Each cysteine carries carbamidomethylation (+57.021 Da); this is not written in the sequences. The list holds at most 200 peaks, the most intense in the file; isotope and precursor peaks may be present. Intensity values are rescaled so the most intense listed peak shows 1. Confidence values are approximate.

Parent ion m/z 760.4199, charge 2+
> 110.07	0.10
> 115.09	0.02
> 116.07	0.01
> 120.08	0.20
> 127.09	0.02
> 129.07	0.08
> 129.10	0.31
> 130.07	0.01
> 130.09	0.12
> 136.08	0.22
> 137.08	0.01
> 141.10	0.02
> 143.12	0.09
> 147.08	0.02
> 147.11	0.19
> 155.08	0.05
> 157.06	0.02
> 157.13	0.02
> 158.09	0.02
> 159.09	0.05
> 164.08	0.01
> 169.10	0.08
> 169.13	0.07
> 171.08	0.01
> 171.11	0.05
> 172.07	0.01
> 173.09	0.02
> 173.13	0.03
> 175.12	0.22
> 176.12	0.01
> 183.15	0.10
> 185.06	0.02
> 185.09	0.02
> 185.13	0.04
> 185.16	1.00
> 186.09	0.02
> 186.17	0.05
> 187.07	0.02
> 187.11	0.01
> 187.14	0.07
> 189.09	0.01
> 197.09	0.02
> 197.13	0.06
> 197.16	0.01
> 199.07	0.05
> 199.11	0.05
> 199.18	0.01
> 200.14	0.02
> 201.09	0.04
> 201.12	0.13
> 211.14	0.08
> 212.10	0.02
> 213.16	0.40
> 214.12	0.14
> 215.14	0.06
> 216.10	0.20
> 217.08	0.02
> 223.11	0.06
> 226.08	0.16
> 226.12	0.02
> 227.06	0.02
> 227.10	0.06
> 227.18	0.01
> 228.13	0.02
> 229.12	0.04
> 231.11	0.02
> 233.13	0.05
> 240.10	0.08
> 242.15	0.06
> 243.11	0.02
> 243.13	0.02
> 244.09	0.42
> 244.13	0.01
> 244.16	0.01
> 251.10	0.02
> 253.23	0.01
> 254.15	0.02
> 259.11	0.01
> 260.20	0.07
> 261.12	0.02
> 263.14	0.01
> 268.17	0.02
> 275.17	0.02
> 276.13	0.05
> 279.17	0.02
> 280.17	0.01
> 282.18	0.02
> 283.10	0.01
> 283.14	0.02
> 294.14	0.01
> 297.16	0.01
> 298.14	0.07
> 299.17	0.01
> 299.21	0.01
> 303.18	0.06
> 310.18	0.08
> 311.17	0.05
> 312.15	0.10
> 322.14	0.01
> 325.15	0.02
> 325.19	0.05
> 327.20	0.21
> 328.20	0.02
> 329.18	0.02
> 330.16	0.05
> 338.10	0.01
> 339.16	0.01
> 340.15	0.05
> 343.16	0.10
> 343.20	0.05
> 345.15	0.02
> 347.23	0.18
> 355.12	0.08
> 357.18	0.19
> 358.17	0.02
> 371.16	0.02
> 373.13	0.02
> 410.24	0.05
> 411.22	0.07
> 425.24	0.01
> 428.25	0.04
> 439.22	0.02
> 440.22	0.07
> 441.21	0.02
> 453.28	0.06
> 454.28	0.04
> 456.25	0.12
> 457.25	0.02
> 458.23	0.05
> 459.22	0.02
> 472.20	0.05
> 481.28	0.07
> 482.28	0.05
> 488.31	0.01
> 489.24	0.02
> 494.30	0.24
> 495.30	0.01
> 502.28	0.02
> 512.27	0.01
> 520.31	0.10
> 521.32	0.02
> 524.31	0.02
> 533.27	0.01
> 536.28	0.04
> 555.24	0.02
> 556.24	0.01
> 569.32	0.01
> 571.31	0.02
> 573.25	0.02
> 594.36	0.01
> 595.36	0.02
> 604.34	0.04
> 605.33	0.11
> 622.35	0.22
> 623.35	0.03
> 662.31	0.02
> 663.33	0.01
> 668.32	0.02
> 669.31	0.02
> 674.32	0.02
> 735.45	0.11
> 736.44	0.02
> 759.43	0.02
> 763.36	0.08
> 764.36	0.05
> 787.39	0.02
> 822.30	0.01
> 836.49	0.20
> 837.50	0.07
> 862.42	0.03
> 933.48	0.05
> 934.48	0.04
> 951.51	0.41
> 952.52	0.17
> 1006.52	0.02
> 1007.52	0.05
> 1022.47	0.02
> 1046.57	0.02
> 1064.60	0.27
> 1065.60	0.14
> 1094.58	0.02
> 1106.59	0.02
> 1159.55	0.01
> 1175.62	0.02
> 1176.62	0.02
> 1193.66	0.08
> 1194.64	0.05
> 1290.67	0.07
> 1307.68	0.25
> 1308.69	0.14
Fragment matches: a2 185.16, internal NE 244.09, y8 951.51, b2 213.16, y1-18 129.10, y9 1064.60, y11 1307.68, y4 494.30, y5 622.35, b3 327.20, y7 836.49, internal NE-28 216.10, F immonium 120.08, y1 147.11, internal NEL 357.18, y3 347.23, y8 M+1 952.52, internal NE-18 226.08, internal VN 214.12, y9 M+1 1065.60, y11 M+1 1308.69, internal SL 201.12, y1-17 130.09, b4 456.25, y6 735.45, y5-17 605.33, internal VNE 343.16, internal LDT-18 312.15, b3-17 310.18, y10 1193.66, y11-17 1290.67, y2 260.20, y7 M+1 837.50, internal TI-28 187.14, internal IQ 242.15, internal TI-18 197.13, internal TI 215.14, a2 M+1 186.17, y7-17^2+ 410.24, internal DTIQ 458.23, internal QF 276.13, internal LDT 330.16, internal TIQ-18 325.19, internal TIQ 343.20, internal DT-18 199.07, internal NELD 472.20, y5-18 604.34, internal LD 229.12, a4 428.25, internal SL-28 173.13, y5 M+1 623.35, internal EL 243.13, internal DT 217.08, b4-17 439.22, y10-17 1176.62, b4 M+1 457.25, y10-18 1175.62, internal NEL-18 339.16, b5 569.32, y4 M+1 495.30, a3 299.21, internal DT-28 189.09
Proposed peptides:
1. IVNELDTIQFSLK | 0.99
Modified residues: none
Intensity explained: 65%
Bonds covered: 11 of 12
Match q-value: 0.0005
Neutral mass: 1518.825 Da

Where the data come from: Proteolysis: trypsin. Mass spectrometer: Q Exactive.